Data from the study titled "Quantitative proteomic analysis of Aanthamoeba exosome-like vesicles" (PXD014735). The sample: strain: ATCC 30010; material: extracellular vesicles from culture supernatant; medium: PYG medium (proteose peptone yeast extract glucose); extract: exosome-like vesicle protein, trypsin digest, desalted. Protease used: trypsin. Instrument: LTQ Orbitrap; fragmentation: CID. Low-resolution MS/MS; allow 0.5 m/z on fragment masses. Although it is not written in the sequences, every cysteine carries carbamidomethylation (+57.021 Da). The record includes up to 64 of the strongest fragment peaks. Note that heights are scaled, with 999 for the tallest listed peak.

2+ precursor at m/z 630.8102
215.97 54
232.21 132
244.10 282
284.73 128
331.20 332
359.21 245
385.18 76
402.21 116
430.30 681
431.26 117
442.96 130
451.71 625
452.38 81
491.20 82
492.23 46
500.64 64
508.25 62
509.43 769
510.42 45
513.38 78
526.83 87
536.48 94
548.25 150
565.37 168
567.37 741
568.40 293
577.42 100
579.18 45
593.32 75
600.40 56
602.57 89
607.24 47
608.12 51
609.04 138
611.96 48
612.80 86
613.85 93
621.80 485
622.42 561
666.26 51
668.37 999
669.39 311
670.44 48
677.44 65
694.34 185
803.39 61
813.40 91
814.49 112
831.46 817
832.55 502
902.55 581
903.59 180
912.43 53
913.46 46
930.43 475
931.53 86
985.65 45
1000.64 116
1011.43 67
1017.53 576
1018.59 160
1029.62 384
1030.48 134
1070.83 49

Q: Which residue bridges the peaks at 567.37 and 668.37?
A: Difference 101.00, in line with threonine (T) (residue mass 101.05).

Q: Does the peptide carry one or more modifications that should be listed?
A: None to report.

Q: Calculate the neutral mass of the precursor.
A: By the relation M = (m/z − 1.00728) × 2, M is 1259.606 Da.

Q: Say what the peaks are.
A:
232.21: y2 +GR
430.30: y4 +VV
567.37: y5 +H
668.37: y6 +T
831.46: y7 +Y
902.55: y8 +A
451.71: y8^2+
1017.53: y9 +D
509.43: y9^2+
602.57: y10^2+ +W
244.10: b2 +GW
359.21: b3 +D
593.32: b5 +AY
694.34: b6 +T
930.43: b8 +HV
1029.62: b9 +V
814.49: y7-NH3
442.96: y8-H2O^2+
813.40: b7-H2O
912.43: b8-H2O
1011.43: b9-H2O
402.21: a4
666.26: a6
803.39: a7
331.20: y3 or a3
621.80: prec-H2O^2+
431.26: y4 isotope
568.40: y5 isotope
669.39: y6 isotope
832.55: y7 isotope
903.59: y8 isotope
931.53: b8 isotope
1018.59: y9 isotope
1030.48: b9 isotope

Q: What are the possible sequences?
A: GWDAYTHVVGR
How sure: 99%

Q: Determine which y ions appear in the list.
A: y2, y4, y5, y6, y7, y8, y9 and y10.

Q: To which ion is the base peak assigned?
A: m/z 668.37 is assigned as y6, that is, the last 6 residues (THVVGR), charge 1+.